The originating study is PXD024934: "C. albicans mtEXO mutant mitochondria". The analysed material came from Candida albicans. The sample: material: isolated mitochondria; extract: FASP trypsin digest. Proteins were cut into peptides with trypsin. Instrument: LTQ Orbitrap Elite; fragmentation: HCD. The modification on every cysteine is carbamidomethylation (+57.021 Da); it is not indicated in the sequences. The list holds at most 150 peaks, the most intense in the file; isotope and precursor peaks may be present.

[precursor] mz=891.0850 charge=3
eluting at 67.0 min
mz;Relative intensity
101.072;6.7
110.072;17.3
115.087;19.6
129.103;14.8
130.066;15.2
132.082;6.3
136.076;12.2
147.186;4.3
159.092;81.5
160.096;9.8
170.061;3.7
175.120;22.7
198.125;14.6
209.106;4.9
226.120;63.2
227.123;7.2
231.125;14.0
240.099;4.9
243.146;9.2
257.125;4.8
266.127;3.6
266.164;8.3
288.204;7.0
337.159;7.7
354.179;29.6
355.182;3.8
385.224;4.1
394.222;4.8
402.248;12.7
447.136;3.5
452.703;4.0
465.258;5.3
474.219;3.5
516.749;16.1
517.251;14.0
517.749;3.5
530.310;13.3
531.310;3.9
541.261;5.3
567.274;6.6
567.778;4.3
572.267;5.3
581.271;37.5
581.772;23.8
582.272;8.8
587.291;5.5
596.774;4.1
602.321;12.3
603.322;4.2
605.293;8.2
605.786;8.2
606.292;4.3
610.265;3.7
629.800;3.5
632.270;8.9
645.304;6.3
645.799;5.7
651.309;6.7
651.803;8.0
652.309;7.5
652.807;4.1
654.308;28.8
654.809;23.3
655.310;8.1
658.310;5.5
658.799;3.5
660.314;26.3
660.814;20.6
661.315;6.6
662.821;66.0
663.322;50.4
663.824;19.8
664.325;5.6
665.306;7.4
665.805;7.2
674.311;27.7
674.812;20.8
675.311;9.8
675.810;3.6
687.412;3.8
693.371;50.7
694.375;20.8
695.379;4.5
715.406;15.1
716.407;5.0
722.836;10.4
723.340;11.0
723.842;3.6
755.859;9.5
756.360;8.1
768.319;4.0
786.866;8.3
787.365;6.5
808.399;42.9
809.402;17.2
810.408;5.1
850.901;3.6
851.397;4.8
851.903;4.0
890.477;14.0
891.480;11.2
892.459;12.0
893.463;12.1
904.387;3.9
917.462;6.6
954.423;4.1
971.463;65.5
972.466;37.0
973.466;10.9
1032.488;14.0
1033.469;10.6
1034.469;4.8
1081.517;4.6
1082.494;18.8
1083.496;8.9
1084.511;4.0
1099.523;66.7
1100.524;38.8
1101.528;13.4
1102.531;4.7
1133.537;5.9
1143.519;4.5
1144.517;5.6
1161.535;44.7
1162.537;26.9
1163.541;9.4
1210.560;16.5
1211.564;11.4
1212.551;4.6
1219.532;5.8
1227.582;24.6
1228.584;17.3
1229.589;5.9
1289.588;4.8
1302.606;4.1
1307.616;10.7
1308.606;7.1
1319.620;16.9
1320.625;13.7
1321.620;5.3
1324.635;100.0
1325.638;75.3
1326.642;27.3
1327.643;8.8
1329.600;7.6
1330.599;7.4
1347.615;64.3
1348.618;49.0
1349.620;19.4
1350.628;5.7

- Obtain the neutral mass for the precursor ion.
  Evaluating 3 × (m/z − 1.00728) gives 2670.233 Da.

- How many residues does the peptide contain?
  21 residues.

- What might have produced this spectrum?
  * KHQAHLSDDEWPQQYDYQNIR (confidence 0.99)

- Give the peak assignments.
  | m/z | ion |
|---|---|
| 101.072 | imm. Q |
| 110.072 | imm. H |
| 136.076 | imm. Y |
| 159.092 | imm. W |
| 160.096 | imm. W isotope |
| 175.120 | y1 |
| 198.125 | int. PQ-CO |
| 209.106 | int. AH |
| 226.120 | int. PQ |
| 227.123 | int. PQ isotope |
| 257.125 | int. QQ |
| 266.127 | int. HQ |
| 266.164 | b2 |
| 288.204 | y2 |
| 354.179 | int. PQQ |
| 355.182 | int. PQQ isotope |
| 385.224 | y3-NH3 |
| 394.222 | b3 |
| 402.248 | y3 |
| 447.136 | int. SDDE |
| 465.258 | b4 |
| 516.749 | b9++ |
| 517.251 | b9++ isotope |
| 517.749 | b9++ 2nd isotope |
| 530.310 | y4 |
| 531.310 | y4 isotope |
| 541.261 | y8-H2O++ |
| 572.267 | b10-H2O++ |
| 581.271 | b10++ |
| 581.772 | b10++ isotope |
| 582.272 | b10++ 2nd isotope |
| 602.321 | b5 |
| 603.322 | b5 isotope |
| 605.293 | y9-H2O++ |
| 605.786 | y9-NH3++ |
| 606.292 | y9-NH3++ isotope |
| 632.270 | int. PQQYD |
| 654.308 | y10-NH3++ |
| 654.809 | y10-NH3++ isotope |
| 655.310 | y10-NH3++ 2nd isotope |
| 662.821 | y10++ |
| 663.322 | y10++ isotope |
| 663.824 | y10++ 2nd isotope |
| 664.325 | y10++ 3rd isotope |
| 665.306 | b11-H2O++ |
| 665.805 | b11-H2O++ isotope |
| 674.311 | b11++ |
| 674.812 | b11++ isotope |
| 675.311 | b11++ 2nd isotope |
| 675.810 | b11++ 3rd isotope |
| 687.412 | a6 |
| 693.371 | y5 |
| 694.375 | y5 isotope |
| 695.379 | y5 2nd isotope |
| 715.406 | b6 |
| 716.407 | b6 isotope |
| 722.836 | b12++ |
| 723.340 | b12++ isotope |
| 723.842 | b12++ 2nd isotope |
| 755.859 | y11++ |
| 756.360 | y11++ isotope |
| 786.866 | b13++ |
| 787.365 | b13++ isotope |
| 808.399 | y6 |
| 809.402 | y6 isotope |
| 810.408 | y6 2nd isotope |
| 850.901 | b14++ |
| 851.397 | b14++ isotope |
| 851.903 | b14++ 2nd isotope |
| 917.462 | b8 |
| 971.463 | y7 |
| 972.466 | y7 isotope |
| 973.466 | y7 2nd isotope |
| 1032.488 | b9 |
| 1081.517 | y8-H2O |
| 1082.494 | y8-NH3 |
| 1083.496 | y8-NH3 isotope |
| 1099.523 | y8 |
| 1100.524 | y8 isotope |
| 1101.528 | y8 2nd isotope |
| 1102.531 | y8 3rd isotope |
| 1133.537 | a10 |
| 1143.519 | b10-H2O |
| 1144.517 | b10-NH3 |
| 1161.535 | b10 |
| 1162.537 | b10 isotope |
| 1163.541 | b10 2nd isotope |
| 1210.560 | y9-NH3 |
| 1211.564 | y9-NH3 isotope |
| 1227.582 | y9 |
| 1228.584 | y9 isotope |
| 1229.589 | y9 2nd isotope |
| 1307.616 | y10-NH3 |
| 1319.620 | a11 |
| 1320.625 | a11 isotope |
| 1321.620 | a11 2nd isotope |
| 1324.635 | y10 |
| 1325.638 | y10 isotope |
| 1326.642 | y10 2nd isotope |
| 1327.643 | y10 3rd isotope |
| 1329.600 | b11-H2O |
| 1330.599 | b11-H2O isotope |
| 1347.615 | b11 |
| 1348.618 | b11 isotope |
| 1349.620 | b11 2nd isotope |
| 1350.628 | b11 3rd isotope |

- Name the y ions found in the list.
  y1, y2, y3, y4, y5, y6, y7, y8, y9, y10 and y11.

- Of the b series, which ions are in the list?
  b2, b3, b4, b5, b6, b8, b9, b10, b11, b12, b13 and b14.